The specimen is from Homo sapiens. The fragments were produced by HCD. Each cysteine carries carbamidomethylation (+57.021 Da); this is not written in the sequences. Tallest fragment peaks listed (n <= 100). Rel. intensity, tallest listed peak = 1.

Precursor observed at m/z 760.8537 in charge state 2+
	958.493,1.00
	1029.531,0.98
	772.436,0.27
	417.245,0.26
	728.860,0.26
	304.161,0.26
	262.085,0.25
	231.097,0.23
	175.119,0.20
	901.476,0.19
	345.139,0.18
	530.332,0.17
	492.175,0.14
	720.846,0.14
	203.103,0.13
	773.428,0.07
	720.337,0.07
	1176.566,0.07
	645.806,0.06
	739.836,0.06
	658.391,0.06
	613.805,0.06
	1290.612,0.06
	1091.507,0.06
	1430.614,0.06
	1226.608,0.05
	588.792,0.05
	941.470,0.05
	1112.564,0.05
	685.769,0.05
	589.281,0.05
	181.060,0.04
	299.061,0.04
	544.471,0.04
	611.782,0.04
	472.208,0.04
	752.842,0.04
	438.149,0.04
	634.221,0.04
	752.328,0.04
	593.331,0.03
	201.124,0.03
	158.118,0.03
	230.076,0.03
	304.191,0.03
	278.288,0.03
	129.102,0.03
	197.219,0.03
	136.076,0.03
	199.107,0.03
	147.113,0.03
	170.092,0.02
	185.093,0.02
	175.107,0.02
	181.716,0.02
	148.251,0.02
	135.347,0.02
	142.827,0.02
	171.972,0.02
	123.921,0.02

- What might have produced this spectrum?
  * TENM[Oxidation]AGENQLLER	99%

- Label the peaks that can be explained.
    175.119 y1
  203.103 a2
  231.097 b2
  262.085 internal NM[Oxidation]
  304.161 y2
  345.139 b3
  417.245 y3
  492.175 b4
  530.332 y4
  588.792 y10^2
  613.805 y11-CH4SO^2
  645.806 y11^2
  658.391 y5
  772.436 y6
  901.476 y7
  941.470 y8-NH3
  958.493 y8
  1029.531 y9
  1112.564 y10-CH4SO
  1176.566 y10
  1226.608 y11-CH4SO
  1290.612 y11

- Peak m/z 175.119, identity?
  The peak at m/z 175.119 comes from y1, that is, the last residue (R), charge 1+.

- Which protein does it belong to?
  DNA-dependent protein kinase catalytic subunit (PRKDC, P78527), residues 1924 to 1936.